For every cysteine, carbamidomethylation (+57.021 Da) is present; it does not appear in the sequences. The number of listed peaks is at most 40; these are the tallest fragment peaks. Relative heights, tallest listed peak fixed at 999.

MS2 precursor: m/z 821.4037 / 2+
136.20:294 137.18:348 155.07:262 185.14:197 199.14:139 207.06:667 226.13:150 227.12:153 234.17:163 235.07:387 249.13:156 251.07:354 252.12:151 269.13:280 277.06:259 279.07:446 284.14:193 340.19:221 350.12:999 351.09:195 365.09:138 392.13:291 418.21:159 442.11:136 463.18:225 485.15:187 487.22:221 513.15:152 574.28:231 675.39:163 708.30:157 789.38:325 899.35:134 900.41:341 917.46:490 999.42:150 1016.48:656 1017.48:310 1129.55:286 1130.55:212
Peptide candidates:
1. AYDYLVQNTSFANK[+8.0142] [99%]
Modifications: a heavy SILAC label on K14 | Theoretical neutral mass: 1640.7926 Da | Precursor error: +0.2 ppm | Share of listed intensity explained: 73% | Cleavages seen: 12 of 13 | Protein's organism: Homo sapiens | Observed mass: 1640.793 Da
Peak annotations:
  155.07 y1
  269.13 y2
  340.19 y3
  487.22 y4
  574.28 y5
  675.39 y6
  789.38 y7
  917.46 y8
  1016.48 y9
  1129.55 y10
  235.07 b2
  350.12 b3
  513.15 b4
  137.18 y1-H2O
  251.07 y2-H2O
  899.35 y8-H2O
  900.41 y8-NH3
  999.42 y9-NH3
  708.30 b6-NH3
  207.06 a2
  485.15 a4
  136.20 imm. Y
  351.09 b3 iso1
  1017.48 y9 iso1
  1130.55 y10 iso1

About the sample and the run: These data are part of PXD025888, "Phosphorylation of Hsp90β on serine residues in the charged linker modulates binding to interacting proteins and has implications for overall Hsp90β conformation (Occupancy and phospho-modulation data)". The sample is from Homo sapiens. Measurements were performed with Orbitrap Fusion as the instrument. Fragment m/z values are accurate only to about 0.5.